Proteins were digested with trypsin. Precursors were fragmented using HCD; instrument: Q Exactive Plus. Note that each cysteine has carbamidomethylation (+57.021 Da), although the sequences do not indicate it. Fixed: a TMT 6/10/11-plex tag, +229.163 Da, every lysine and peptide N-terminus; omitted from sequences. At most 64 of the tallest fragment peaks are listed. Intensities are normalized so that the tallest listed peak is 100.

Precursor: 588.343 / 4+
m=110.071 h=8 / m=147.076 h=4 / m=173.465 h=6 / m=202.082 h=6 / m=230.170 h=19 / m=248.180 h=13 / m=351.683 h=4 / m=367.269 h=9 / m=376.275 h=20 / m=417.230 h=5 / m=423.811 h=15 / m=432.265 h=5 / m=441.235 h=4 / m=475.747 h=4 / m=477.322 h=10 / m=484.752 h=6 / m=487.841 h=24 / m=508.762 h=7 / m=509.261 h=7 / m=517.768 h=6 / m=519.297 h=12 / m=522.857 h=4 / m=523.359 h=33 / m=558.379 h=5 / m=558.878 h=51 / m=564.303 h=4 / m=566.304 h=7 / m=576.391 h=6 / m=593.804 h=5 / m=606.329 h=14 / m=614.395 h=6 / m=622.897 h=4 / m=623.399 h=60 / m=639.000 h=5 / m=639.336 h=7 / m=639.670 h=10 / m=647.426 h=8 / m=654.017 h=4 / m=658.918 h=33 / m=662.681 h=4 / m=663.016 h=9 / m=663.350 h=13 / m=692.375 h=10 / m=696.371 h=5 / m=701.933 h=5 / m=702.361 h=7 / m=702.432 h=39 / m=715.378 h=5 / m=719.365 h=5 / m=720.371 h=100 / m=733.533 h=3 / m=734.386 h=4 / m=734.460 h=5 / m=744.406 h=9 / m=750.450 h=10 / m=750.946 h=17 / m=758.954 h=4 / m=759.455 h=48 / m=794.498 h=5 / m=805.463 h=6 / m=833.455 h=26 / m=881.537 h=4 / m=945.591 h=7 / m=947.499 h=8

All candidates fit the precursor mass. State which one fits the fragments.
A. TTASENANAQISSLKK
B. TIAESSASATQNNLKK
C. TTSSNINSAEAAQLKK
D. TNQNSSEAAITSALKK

C; TTSSNINSAEAAQLKK. Counting the matched b and y ions gives 6 for A, 4 for B, 17 for C and 4 for D.

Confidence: high, 99%
Fragment matches: y1 at 376.275 | y2 at 733.533 | y2^2+ at 367.269 | y3^2+ at 423.811 | y4^2+ at 487.841 | y5^2+ at 523.359 | y6^2+ at 558.878 | y7^2+ at 623.399 | y8^2+ at 658.918 | y9^2+ at 702.432 | y10^2+ at 759.455 | b2 at 432.265 | b3 at 519.297 | b4 at 606.329 | b5 at 720.371 | b6 at 833.455 | b7 at 947.499 | y7-H2O^2+ at 614.395 | y10-H2O^2+ at 750.450 | y10-NH3^2+ at 750.946 | b5-H2O at 702.361 | a5 at 692.375 | a6 at 805.463 | internal SN at 202.082 | whole tag at 230.170